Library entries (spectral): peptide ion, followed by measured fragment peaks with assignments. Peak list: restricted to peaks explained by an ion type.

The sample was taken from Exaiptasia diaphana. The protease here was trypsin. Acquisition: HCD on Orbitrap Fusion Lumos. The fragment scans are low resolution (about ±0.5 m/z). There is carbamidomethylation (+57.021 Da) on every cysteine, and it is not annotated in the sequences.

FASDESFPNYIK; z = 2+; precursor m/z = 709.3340
129.18 73 = y1-H2O, 136.17 38 = imm. Y
147.16 36 = y1, 191.21 78 = a2
201.19 28 = b2-H2O, 219.15 47 = b2
423.37 24 = y3, 634.40 100 = y5
635.48 35 = y5 13C, 763.45 52 = y6-H2O
781.46 32 = y6, 868.49 42 = y7
869.49 19 = y7 13C, 997.55 23 = y8
1199.60 47 = y10, 1200.67 25 = y10 13C
How sure: 0.99

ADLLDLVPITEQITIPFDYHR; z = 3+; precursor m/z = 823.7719
120.13 18 = imm. F, 159.10 23 = a2
187.16 29 = b2, 300.24 63 = b3
312.23 16 = y2, 413.34 14 = b4
475.32 20 = y3, 528.33 17 = b5
641.45 14 = b6, 834.44 100 = y6
835.43 52 = y6 13C, 865.69 35 = y14²⁺
947.52 17 = y7, 1048.60 50 = y8
1049.57 32 = y8 13C, 1051.55 15 = b10
1161.63 20 = y9, 1162.65 15 = y9 13C
How sure: 0.99

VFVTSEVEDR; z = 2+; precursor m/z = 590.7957
120.16 49 = imm. F, 175.20 30 = y1
219.22 84 = a2, 247.20 71 = b2
518.27 20 = y4, 647.42 17 = y5
734.39 39 = y6, 735.44 17 = y6 13C
835.43 100 = y7, 836.46 47 = y7 13C
934.49 86 = y8, 935.52 44 = y8 13C
1081.61 16 = y9
How sure: 0.99

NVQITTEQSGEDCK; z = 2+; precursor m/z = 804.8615
129.17 38 = y1-H2O, 147.15 14 = y1
186.15 100 = a2, 214.17 68 = b2
307.20 46 = y2, 325.24 16 = b3-NH3
342.22 62 = b3, 422.24 17 = y3
455.31 14 = b4, 608.35 20 = y5
689.56 21 = y12-H2O²⁺, 695.37 47 = y6
696.39 18 = y6 13C, 823.38 17 = y7
952.49 21 = y8, 1053.50 30 = y9
1054.50 19 = y9 13C, 1154.51 79 = y10
1155.54 53 = y10 13C, 1267.67 34 = y11
1268.61 23 = y11 13C
How sure: 0.99

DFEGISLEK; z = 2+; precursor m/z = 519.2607
120.11 13 = imm. F, 129.16 3 = y1-H2O
130.12 5 = y1-NH3, 147.09 5 = y1
235.14 100 = a2, 245.05 4 = b2-H2O
258.13 7 = y2-H2O, 263.08 19 = b2
276.18 8 = y2, 389.22 6 = y3
392.28 2 = b3, 449.15 3 = b4
476.27 18 = y4, 477.31 4 = y4 13C
589.36 5 = y5, 646.43 37 = y6
647.53 15 = y6 13C, 757.40 12 = y7-H2O
775.51 37 = y7, 776.47 19 = y7 13C
How sure: 0.99